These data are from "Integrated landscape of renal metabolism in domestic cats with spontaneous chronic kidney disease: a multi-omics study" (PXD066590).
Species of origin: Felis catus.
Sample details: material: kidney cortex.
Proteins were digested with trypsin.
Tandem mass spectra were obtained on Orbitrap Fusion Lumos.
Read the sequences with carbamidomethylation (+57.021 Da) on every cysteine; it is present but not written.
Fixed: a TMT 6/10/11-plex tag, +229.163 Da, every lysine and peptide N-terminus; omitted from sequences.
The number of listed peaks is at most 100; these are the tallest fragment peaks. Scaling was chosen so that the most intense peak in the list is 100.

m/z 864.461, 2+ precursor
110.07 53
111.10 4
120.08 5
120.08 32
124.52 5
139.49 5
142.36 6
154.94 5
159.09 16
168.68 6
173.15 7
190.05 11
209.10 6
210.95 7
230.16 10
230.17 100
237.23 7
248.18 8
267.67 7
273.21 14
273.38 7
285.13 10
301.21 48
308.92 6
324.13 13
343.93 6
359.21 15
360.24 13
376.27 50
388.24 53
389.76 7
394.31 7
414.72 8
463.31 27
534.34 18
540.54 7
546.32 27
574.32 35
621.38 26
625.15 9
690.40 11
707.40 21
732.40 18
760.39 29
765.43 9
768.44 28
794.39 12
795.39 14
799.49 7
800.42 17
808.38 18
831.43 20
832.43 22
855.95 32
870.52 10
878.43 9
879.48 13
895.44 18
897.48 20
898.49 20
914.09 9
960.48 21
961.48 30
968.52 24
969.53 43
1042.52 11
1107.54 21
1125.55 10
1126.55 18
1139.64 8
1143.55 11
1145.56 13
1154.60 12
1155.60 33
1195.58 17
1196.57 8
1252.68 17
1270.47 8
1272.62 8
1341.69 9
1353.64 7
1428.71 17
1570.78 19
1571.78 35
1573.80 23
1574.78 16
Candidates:
  ASWWAEFSASK: very strong
Share of listed intensity explained: 48%
Protein match: Acyl-coenzyme A oxidase (ACOX3, A0ABI7Z2U2)
Taxon: Felis catus
Precursor neutral mass: 1726.907 Da
Order taken from the database: none
Matched peaks:
m/z 120.08: F immonium
m/z 159.09: W immonium
m/z 230.17: whole tag
m/z 273.21: a1+
m/z 301.21: b1+
m/z 360.24: a2+
m/z 376.27: y1+
m/z 388.24: b2+
m/z 463.31: y2+
m/z 534.34: y3+
m/z 546.32: a3+
m/z 574.32: b3+
m/z 621.38: y4+
m/z 732.40: a4+
m/z 760.39: b4+
m/z 768.44: y5+
m/z 831.43: b5+
m/z 855.95: prec-NH3++
m/z 879.48: y6-H2O+
m/z 897.48: y6+
m/z 898.49: y6+ M+1
m/z 960.48: b6+
m/z 968.52: y7+
m/z 1107.54: b7+
m/z 1154.60: y8+